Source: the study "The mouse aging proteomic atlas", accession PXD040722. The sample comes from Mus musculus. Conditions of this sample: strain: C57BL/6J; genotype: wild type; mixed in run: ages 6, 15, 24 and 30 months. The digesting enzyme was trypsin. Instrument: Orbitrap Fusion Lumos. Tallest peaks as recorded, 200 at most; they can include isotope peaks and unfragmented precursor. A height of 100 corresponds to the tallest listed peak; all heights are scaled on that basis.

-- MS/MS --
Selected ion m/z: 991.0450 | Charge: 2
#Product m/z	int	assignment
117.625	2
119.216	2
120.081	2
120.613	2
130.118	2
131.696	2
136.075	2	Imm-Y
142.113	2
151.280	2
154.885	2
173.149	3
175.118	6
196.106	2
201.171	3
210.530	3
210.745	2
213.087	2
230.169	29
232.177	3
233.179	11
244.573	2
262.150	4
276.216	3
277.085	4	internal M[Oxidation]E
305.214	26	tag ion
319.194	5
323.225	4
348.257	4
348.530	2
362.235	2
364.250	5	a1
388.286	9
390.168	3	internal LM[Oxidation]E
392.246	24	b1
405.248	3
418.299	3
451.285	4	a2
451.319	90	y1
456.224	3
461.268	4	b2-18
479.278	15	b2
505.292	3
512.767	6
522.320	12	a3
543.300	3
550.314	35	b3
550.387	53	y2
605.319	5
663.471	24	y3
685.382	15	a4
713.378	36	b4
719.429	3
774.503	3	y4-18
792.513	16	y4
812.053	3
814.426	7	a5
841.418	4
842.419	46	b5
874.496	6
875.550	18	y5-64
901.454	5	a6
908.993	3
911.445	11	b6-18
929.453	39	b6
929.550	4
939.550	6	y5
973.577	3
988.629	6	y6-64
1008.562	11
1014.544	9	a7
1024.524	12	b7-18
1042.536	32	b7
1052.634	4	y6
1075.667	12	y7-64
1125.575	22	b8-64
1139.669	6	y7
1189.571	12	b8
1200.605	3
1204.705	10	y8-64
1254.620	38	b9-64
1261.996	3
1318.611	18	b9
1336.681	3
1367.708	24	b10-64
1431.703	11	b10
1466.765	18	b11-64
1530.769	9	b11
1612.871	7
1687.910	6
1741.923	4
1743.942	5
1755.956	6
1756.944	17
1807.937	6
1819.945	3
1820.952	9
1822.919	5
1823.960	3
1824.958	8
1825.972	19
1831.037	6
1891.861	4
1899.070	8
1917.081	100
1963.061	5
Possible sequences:
* [TMTpro]-SSAYESLM[Oxidation]EIVK[TMTpro] - 0.99
Mods: a TMTpro tag on the N-terminus, oxidation on M8 and a TMTpro tag on K12 | Molecular formula: C75[13C]14H147N15[15N]4O28S | Theoretical neutral mass: 1980.0735 Da | Bonds covered: 11 of 11 | Neutral mass: 1980.075 Da | Stretches of unproven order: none